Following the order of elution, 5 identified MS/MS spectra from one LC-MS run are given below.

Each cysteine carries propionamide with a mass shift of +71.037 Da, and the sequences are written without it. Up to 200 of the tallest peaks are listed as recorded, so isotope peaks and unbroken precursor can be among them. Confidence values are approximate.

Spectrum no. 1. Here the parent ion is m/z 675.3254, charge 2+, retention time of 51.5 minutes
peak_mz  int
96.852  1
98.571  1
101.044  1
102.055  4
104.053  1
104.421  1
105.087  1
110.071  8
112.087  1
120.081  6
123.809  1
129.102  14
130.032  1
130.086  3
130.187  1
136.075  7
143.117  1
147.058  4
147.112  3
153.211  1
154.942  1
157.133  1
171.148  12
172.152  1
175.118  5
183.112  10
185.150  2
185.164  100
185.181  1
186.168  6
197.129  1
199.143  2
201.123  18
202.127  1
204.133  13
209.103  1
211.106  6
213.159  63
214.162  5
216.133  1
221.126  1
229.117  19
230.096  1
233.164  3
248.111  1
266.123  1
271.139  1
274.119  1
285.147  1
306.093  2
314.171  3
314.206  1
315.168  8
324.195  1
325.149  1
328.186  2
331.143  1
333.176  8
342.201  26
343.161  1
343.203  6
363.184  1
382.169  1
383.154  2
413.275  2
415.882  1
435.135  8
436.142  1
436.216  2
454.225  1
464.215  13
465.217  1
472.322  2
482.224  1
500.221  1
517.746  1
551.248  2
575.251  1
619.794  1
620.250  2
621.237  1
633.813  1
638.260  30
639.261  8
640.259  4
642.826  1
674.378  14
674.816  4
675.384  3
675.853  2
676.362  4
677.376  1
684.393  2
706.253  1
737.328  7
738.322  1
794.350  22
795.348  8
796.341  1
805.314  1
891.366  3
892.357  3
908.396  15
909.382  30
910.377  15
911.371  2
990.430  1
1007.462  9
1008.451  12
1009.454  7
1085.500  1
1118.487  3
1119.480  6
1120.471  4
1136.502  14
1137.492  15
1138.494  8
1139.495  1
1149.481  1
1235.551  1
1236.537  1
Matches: {"IVEVN[Deamidated]GVCMEGK": 0.98}
Modified residues: deamidation on N5 | Elemental formula: C56H96N14O20S2 | Intensity explained: 72% | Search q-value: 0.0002 | Organism: Homo sapiens
Identified fragments: E immonium 102.055 | M immonium 104.053 | y1-H2O 129.102 | y1-NH3 130.086 | y1 147.112 | a2 185.164 | a2 13C 186.168 | int(VE-CO) 201.123 | int(VE-CO) 13C 202.127 | y2 204.133 | int(VE-H2O) 211.106 | b2 213.159 | b2 13C 214.162 | int(VE) 229.117 | int(VC) 274.119 | int(CM) 306.093 | a3 314.206 | y3-H2O 315.168 | int(VEV) 328.186 | int(GVC) 331.143 | y3 333.176 | b3 342.201 | b3 13C 343.203 | int(CME) 435.135 | int(CME) 13C 436.142 | y4 464.215 | y4 13C 465.217 | y5-H2O 620.250 | y5-NH3 621.237 | y5 638.260 | y5 13C 639.261 | y5 13C2 640.259 | y6 737.328 | y7 794.350 | y7 13C 795.348 | y8-H2O 891.366 | y8-NH3 892.357 | y8 909.382 | y8 13C 910.377 | y9-H2O 990.430 | y9 1008.451 | y9 13C 1009.454 | y10-H2O 1119.480 | y10 1137.492 | y10 13C 1138.494 | y10 13C2 1139.495

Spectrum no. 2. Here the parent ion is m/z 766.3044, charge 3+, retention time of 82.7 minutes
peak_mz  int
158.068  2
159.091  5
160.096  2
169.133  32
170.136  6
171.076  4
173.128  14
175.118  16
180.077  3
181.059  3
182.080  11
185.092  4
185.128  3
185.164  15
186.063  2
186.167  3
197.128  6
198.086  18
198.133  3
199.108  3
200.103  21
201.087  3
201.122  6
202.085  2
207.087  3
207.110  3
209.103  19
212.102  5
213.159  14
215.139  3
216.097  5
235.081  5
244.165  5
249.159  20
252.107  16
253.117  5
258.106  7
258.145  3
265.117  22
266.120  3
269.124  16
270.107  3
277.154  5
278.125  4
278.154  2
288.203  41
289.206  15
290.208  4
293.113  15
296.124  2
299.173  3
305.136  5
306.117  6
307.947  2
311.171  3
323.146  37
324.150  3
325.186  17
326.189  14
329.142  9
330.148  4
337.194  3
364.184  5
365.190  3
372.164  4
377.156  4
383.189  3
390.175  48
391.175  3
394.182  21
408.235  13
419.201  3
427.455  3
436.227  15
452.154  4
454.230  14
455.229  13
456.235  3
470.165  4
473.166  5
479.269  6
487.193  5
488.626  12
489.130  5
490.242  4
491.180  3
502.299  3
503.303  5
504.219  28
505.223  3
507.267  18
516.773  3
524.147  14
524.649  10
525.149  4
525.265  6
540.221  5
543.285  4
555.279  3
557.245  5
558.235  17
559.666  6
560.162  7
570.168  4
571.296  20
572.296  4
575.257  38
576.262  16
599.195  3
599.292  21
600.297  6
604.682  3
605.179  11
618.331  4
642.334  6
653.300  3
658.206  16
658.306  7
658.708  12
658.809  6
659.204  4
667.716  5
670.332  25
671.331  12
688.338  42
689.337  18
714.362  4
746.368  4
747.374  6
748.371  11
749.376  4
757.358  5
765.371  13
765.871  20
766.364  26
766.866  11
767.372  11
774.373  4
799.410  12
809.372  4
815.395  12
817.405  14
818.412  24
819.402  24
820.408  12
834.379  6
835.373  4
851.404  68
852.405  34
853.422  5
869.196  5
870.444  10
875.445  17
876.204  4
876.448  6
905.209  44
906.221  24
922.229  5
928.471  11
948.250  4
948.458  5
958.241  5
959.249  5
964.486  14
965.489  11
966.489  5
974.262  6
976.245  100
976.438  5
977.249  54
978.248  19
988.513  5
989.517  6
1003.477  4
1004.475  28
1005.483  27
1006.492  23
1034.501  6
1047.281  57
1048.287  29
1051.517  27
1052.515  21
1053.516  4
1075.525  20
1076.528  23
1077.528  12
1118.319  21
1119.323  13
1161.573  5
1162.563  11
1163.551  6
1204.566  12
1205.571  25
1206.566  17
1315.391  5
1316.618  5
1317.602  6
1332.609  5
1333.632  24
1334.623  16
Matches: {"YEGSGEDGGAAAQSLYIANHAY and an iron(III) ion in place of three protons (+52.911 Da), position not fixed by the fragments": 0.90}
Organism: Homo sapiens
Identified fragments: y1 182.080 | int(GAA) 200.103 | y2 253.117 | int(ANH) 323.146 | int(ANH) 13C 324.150 | int(SLY) 364.184 | y3-H2O 372.164 | y3 390.175 | int(ANHA) 394.182 | int(IANH) 436.227 | y4-NH3 487.193 | y4 504.219 | y4 13C 505.223 | y5 575.257 | y5 13C 576.262 | y6 688.338 | y6 13C 689.337 | y7-NH3 834.379 | y7 851.404 | y7 13C 852.405 | b9 905.209 | a10 948.250 | b10-H2O 958.241 | b10-H2O 13C 959.249 | y8 964.486 | y8 13C 965.489 | y8 13C2 966.489 | b10 976.245 | y20^2 976.438 | b10 13C 977.249 | b10 13C2 978.248 | b11 1047.281 | b11 13C 1048.287 | y9 1051.517 | y9 13C 1052.515 | y9 13C2 1053.516 | b12 1118.319 | b12 13C 1119.323 | y10-H2O 1161.573 | b14-H2O 1315.391

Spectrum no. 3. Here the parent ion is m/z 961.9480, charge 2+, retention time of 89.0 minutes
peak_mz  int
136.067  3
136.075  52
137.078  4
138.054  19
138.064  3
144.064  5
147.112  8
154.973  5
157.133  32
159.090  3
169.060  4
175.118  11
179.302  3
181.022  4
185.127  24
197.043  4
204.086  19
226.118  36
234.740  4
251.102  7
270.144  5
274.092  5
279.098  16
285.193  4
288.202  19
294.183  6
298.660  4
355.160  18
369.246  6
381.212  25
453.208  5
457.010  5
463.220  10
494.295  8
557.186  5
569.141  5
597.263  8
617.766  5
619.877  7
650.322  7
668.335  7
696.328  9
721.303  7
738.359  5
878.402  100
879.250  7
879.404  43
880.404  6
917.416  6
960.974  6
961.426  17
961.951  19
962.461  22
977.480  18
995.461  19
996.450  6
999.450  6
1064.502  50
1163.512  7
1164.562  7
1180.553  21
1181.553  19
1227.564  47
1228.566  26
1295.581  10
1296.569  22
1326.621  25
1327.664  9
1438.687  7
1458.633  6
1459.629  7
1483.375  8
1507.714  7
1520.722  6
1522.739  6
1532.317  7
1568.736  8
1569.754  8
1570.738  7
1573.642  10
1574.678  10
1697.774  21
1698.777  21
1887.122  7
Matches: {"PQEGGQVYSVPMGGMMVR": 0.99}
Modified residues: none | Elemental formula: C81H131N23O25S3 | Intensity explained: 48% | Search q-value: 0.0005 | Organism: Homo sapiens
Identified fragments: Y immonium 136.075 | Y immonium 13C 137.078 | y1 175.118 | b2 226.118 | int(YS) 251.102 | b3 355.160 | b6 597.263 | a7 668.335 | b7 696.328 | y8 878.402 | y8 13C 879.404 | y8 13C2 880.404 | p^2 961.951 | p^2 13C 962.461 | y10 1064.502 | y11 1227.564 | y11 13C 1228.566 | y12 1326.621 | y15 1568.736 | y16 1697.774 | y16 13C 1698.777

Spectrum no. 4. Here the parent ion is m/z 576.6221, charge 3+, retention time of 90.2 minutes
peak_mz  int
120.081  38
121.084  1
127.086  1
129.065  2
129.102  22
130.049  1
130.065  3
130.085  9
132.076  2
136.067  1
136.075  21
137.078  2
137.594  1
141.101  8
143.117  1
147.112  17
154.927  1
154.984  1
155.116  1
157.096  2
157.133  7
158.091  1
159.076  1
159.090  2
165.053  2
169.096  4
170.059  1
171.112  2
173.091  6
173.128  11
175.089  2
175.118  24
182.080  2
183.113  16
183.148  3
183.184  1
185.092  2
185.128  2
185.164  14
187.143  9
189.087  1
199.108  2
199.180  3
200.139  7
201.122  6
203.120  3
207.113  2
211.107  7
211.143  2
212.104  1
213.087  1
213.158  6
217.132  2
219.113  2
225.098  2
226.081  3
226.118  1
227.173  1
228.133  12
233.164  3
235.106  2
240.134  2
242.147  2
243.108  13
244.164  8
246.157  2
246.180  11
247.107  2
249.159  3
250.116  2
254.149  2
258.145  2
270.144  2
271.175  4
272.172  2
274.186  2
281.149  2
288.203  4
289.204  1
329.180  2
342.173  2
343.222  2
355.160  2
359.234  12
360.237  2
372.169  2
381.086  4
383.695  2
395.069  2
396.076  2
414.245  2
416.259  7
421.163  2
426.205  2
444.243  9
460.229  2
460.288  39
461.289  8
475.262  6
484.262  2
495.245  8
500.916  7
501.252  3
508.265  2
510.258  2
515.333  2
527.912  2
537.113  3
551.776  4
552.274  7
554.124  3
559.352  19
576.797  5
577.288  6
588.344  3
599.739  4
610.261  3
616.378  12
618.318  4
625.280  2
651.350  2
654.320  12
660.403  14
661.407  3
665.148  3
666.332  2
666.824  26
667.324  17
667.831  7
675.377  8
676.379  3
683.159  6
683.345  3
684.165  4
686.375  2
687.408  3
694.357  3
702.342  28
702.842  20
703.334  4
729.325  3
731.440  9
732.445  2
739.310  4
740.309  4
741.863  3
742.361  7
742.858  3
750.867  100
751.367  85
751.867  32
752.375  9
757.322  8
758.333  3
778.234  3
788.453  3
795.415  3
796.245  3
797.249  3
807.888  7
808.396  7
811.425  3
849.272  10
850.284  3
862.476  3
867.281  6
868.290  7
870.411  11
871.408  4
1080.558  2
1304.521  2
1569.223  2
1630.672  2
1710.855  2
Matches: {"LNPATEYEISLNSVR and a sodium ion in place of a proton (+21.982 Da), position not fixed by the fragments": 0.90}
Organism: Homo sapiens
Identified fragments: Y immonium 136.075 | Y immonium 13C 137.078 | y1-NH3 158.091 | y1 175.118 | a2 200.139 | b2-NH3 211.107 | b2 228.133 | int(PAT) 270.144 | y2 274.186 | y4 475.262 | y13^3 500.916 | y13^3 13C 501.252 | y9^2 551.776 | y5 588.344 | y11^2 666.824 | y11^2 13C 667.324 | y11^2 13C2 667.831 | y6 675.377 | y6 13C 676.379 | y12^2 702.342 | y12^2 13C 702.842 | y13-H2O^2 741.863 | y13-NH3^2 742.361 | y13-NH3^2 13C 742.858 | y13^2 750.867 | y13^2 13C 751.367 | y13^2 13C2 751.867 | y13^2 13C3 752.375 | y7 788.453 | y14^2 807.888 | y14^2 13C 808.396

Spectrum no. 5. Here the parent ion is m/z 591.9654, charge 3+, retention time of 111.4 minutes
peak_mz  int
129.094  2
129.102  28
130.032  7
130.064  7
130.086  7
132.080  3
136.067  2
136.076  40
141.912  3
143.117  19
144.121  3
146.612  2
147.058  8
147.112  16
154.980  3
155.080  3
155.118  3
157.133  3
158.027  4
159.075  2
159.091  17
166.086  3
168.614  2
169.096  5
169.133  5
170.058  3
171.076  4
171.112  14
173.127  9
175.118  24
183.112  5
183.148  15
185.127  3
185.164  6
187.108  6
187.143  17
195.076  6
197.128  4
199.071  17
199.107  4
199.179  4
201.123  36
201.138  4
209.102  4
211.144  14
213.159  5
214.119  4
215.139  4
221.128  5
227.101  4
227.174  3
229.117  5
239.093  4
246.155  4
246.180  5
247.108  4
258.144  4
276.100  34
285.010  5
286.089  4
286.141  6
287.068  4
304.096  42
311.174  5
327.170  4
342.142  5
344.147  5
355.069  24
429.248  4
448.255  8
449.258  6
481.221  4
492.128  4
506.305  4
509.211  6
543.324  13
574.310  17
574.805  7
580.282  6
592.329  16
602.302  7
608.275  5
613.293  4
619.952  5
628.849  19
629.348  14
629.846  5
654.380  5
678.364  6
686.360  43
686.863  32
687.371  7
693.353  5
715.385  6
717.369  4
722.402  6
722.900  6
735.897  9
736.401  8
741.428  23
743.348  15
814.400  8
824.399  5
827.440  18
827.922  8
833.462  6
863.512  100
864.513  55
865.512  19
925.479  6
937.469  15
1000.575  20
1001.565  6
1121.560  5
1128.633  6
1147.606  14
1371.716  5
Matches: {"CEVN[Deamidated]GAGAHPLFAFLR": 0.90}
Modified residues: deamidation on N4 | Elemental formula: C80H120N22O22S | Intensity explained: 39% | Organism: Homo sapiens
Identified fragments: a1 147.058 | y1 175.118 | a2 276.100 | b2-H2O 286.089 | b2 304.096 | int(EVN[Deamidated]) 344.147 | int(PLFA) 429.248 | y4 506.305 | y12^2 628.849 | y12^2 13C 629.348 | y12^2 13C2 629.846 | y13^2 686.360 | y13^2 13C 686.863 | y13^2 13C2 687.371 | y14^2 735.897 | y14^2 13C 736.401 | y7 863.512 | y7 13C 864.513 | y7 13C2 865.512 | y8 1000.575 | y10 1128.633 | y13 1371.716

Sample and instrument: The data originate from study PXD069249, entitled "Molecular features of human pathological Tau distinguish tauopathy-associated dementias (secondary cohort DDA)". Sample: Homo sapiens. The sample: material: brain tissue, Brodmann area 39; extract: sarkosyl-insoluble fraction; clinical group: progressive supranuclear palsy. Protease for the digest: trypsin. Mass spectrometer Q Exactive HF, fragmentation HCD.